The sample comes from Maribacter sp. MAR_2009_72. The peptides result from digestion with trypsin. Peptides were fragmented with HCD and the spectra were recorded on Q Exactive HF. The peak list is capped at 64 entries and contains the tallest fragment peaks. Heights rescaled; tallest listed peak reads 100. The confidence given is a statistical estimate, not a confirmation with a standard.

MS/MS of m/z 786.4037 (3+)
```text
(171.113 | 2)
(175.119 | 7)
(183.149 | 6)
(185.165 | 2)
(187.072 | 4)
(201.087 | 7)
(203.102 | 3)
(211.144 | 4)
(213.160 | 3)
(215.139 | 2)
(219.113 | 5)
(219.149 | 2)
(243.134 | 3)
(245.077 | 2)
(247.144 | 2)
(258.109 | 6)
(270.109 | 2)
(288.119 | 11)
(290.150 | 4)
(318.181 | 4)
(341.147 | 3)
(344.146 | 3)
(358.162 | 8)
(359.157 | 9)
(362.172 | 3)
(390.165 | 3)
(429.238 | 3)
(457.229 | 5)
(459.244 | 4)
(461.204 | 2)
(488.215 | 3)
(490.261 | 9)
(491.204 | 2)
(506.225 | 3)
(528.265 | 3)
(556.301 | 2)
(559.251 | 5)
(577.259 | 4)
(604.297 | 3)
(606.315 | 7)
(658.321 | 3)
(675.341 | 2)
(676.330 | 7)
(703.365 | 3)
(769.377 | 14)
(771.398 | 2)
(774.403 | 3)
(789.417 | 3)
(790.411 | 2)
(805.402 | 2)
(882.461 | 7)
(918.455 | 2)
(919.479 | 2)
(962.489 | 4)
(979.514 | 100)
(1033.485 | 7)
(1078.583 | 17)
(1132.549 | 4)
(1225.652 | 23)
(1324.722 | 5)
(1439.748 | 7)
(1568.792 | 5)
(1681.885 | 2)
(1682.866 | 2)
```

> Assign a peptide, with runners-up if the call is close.
TGEAFAVLEDVFVPLYFFHR
Conf.: 99%

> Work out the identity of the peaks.
y1 = 175.119, y3 = 459.244, y4 = 606.315, y5 = 769.377, y6 = 882.461, y7 = 979.514, y7++ = 490.261, y8 = 1078.583, y9 = 1225.652, y10 = 1324.722, y11 = 1439.748, y12 = 1568.792, y13 = 1681.885, b3 = 288.119, b4 = 359.157, b5 = 506.225, b6 = 577.259, b7 = 676.330, b8 = 789.417, b9 = 918.455, b10 = 1033.485, b11 = 1132.549, y7-NH3 = 962.489, b3-H2O = 270.109, b4-H2O = 341.147, b5-H2O = 488.215, b6-H2O = 559.251, b7-H2O = 658.321, b8-H2O = 771.398, int(AV) = 171.113, int(PL-CO) = 183.149, int(VL-CO) = 185.165, int(GE) = 187.072, int(EA) = 201.087, int(PL) = 211.144, int(VL) = 213.160, int(LE-CO) = 215.139, int(AF) = 219.113, int(VF-CO) = 219.149, int(LE) = 243.134, int(ED) = 245.077, int(VF) = 247.144, int(GEA) = 258.109, int(AFA) = 290.150, int(FAV) = 318.181, int(EDV) = 344.146, int(LED) = 358.162, int(DVF) = 362.172, int(VLED) = 457.229, int(PLYFFH) = 805.402

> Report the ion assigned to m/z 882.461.
m/z: 882.461 | Ion: y6 | Description: the last 6 residues (LYFFHR), charge 1+

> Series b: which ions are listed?
b3, b4, b5, b6, b7, b8, b9, b10 and b11.

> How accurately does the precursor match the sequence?
With a calculated m/z of 786.4037, the error comes to 0.0 ppm.